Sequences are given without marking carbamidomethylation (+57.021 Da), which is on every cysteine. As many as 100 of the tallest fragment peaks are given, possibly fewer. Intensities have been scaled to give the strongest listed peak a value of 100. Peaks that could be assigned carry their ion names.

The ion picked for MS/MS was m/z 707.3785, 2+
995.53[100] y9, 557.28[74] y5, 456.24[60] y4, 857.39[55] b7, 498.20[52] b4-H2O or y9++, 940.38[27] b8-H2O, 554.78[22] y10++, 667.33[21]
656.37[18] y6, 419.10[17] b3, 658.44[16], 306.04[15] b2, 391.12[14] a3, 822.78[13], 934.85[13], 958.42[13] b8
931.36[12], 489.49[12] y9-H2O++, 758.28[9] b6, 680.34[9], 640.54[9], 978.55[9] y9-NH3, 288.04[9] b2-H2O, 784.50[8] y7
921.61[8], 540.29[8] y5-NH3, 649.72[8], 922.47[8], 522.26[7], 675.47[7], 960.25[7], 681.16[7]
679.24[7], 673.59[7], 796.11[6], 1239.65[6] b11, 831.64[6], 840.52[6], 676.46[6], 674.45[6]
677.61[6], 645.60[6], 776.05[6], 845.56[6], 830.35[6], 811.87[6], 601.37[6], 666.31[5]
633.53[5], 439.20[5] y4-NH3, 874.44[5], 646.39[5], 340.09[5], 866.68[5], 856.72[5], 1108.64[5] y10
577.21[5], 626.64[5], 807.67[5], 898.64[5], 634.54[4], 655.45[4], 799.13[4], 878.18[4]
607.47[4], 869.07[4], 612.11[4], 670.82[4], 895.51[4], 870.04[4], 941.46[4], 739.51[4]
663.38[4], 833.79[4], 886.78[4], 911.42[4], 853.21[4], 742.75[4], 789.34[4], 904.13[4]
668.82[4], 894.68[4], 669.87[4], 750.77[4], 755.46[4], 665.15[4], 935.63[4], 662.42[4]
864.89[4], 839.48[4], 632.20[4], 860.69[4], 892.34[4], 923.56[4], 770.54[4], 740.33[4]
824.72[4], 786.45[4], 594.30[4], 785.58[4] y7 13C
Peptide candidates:
1. (fo)-YNLPNQVTPLAR (prob. 85%)
2. other (prob. 15%)
Molecular formula: C63H100N18O19
Matched intensity: 55%
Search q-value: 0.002
Precursor neutral mass: 1412.742 Da

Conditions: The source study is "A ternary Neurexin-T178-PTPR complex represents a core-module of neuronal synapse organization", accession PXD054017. Organisms in this study: Mus musculus and Rattus norvegicus. Brain or neuron membrane fractions solubilized in CL-91, affinity-purified, run briefly on SDS-PAGE, lanes cut in two sections, in-gel trypsin digest; nanoLC C18, acetic acid/acetonitrile gradient, Orbitrap Elite (CID top10) or Q Exactive HF-X (HCD top25), positive mode. Recorded for this sample: material: brain membrane fraction; treatment: affinity purification with anti-NXPH1; method: Orbitrap Elite, CID top10. Protein cleavage by trypsin. Ions fragmented via CID. Fragment masses are of low resolution, good to about 0.5 m/z.